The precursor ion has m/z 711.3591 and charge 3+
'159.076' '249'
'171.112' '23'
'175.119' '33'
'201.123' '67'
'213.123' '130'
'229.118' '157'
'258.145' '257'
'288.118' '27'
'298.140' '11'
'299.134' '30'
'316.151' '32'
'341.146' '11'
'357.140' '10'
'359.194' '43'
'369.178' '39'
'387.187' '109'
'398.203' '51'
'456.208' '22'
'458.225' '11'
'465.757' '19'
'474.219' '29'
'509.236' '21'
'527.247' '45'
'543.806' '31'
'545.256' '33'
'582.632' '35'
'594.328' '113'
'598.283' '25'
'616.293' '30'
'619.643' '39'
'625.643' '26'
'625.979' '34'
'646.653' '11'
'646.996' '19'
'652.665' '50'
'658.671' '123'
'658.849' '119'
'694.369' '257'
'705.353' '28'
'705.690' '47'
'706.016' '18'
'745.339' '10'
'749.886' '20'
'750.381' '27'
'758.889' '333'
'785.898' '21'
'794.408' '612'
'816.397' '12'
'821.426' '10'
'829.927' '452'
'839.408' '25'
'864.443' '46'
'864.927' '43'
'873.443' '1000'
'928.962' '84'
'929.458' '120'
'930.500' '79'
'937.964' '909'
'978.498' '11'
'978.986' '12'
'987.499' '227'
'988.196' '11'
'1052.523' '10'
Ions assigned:
y1+: 175.119
y9+: 930.500
y9++: 465.757
y10++: 543.806
y11++: 594.328
y12++: 658.849
y13++: 694.369
y14++: 758.889
y15++: 794.408
y16++: 829.927
y17++: 873.443
y18++: 937.964
y18+++: 625.643
y19++: 987.499
y19+++: 658.671
b2+: 159.076
b3+: 258.145
b4+: 387.187
b5+: 474.219
b6+: 545.256
b7+: 616.293
b8+: 745.339
y14-H2O++: 749.886
y14-NH3++: 750.381
y15-NH3++: 785.898
y17-H2O++: 864.443
y17-NH3++: 864.927
y18-H2O++: 928.962
y18-NH3++: 929.458
y19-H2O++: 978.498
y19-NH3++: 978.986
b4-H2O+: 369.178
b5-H2O+: 456.208
b6-H2O+: 527.247
b7-H2O+: 598.283
a4+: 359.194
p-H2O+++: 705.353
int(AV): 171.112
int(VE-CO): 201.123
int(VE): 229.118
int(ESA): 288.118
int(VES-H2O): 298.140
int(VES): 316.151
y18+++ isotope: 625.979
p-H2O+++ isotope: 705.690
Candidates:
* SAVESAAEAETRPSTSAKPSR, secure
Mods: none
Molecular formula: C86H146N28O35
Theoretical neutral mass: 2131.0505 Da
Precursor error: +2.3 ppm
Share of listed intensity explained: 92%
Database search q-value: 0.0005
Observed mass: 2131.055 Da
Stretches of unproven order: S1-A2, P13-S20

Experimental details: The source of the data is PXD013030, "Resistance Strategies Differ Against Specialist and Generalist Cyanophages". The sample: organism: Synechococcus; treatment: cyanophage infection. The digestion used trypsin. How were the spectra acquired? On Q Exactive, using HCD.